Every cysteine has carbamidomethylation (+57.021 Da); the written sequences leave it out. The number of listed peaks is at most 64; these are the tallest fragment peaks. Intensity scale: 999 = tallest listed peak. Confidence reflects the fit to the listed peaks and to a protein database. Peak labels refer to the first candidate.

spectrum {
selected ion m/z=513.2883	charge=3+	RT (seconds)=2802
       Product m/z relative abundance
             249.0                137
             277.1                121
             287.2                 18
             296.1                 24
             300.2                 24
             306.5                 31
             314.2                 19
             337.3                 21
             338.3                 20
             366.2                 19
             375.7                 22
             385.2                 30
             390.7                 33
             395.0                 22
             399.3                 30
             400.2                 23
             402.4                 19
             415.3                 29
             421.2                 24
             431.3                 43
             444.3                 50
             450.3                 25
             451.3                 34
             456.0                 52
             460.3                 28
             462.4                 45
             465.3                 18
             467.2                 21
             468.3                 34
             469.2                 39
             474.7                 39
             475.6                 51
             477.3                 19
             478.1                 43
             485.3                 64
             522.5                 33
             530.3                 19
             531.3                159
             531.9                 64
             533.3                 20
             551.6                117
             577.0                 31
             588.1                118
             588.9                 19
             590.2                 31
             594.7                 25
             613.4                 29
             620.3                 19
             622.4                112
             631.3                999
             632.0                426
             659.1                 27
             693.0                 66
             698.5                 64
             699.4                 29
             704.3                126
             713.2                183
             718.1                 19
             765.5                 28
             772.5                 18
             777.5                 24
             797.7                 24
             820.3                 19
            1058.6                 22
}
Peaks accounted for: nothing assigned
Proposed peptides: no peptide assigned
Observed mass: 1536.843 Da

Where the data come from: The sample under study is from Homo sapiens. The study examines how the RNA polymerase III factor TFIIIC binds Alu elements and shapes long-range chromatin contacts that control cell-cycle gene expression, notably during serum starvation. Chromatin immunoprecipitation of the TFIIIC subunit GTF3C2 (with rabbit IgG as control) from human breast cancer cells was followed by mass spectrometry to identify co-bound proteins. Experimental condition: extract: chromatin immunoprecipitation, on-bead tryptic digest. The digestion used trypsin. Run on LTQ Orbitrap Velos, fragmented with CID. The fragment scans are low resolution (about ±0.5 m/z).